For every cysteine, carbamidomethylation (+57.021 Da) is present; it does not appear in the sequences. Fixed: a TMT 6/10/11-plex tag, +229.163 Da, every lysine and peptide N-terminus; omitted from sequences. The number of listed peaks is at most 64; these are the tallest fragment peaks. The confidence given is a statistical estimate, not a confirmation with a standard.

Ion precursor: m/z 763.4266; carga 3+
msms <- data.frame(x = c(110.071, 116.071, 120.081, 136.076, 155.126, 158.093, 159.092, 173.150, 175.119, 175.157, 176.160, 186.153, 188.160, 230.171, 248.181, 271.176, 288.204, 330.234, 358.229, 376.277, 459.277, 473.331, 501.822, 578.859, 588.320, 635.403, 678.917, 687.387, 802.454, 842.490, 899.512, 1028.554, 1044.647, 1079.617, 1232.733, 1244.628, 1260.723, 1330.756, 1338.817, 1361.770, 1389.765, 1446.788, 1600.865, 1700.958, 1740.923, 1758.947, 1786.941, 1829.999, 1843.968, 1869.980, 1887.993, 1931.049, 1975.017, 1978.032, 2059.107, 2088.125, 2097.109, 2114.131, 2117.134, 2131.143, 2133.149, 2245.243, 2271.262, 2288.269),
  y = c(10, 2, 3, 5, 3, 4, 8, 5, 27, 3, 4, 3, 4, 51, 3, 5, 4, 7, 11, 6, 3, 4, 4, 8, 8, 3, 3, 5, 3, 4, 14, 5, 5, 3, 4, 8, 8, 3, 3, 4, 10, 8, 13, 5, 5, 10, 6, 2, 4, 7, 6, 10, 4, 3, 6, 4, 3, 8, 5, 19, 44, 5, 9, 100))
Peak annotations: 158.093 -> y1-NH3, 159.092 -> imm W, 175.119 -> y1, 230.171 -> whole tag, 271.176 -> y2-NH3, 288.204 -> y2, 330.234 -> a1, 358.229 -> b1, 459.277 -> b2, 588.320 -> b3, 687.387 -> b4, 842.490 -> y7, 899.512 -> y8, 1028.554 -> y9, 1044.647 -> b5, 1232.733 -> a7, 1244.628 -> y11, 1260.723 -> b7, 1361.770 -> a8, 1389.765 -> b8, 1446.788 -> b9, 1600.865 -> b11, 1700.958 -> y13, 1758.947 -> a12, 1786.941 -> b12, 1829.999 -> y14, 1869.980 -> b13-H2O, 1887.993 -> b13, 1931.049 -> y15, 2288.269 -> precursor
Peptide matches:
1. QTEVKSEEGPGWTILR (almost certain)
Organism: Homo sapiens
Precursor neutral mass: 2287.258 Da

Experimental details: In terms of species, the sample is from Homo sapiens. The sample: strain: iPSC line with NKX2-1 GFP and SFTPC tdTomato reporters; material: iPSC-derived alveolar epithelial type 2 cells; genotype: doxycycline-inducible KRAS G12D in AAVS1; extract: whole proteome; tmt mix: doxycycline vs vehicle. The digesting enzyme was trypsin. The mass spectrometer was Q Exactive HF-X. Peaks come from MaxQuant's processed lists, in which most multiply charged fragments are given as 1+.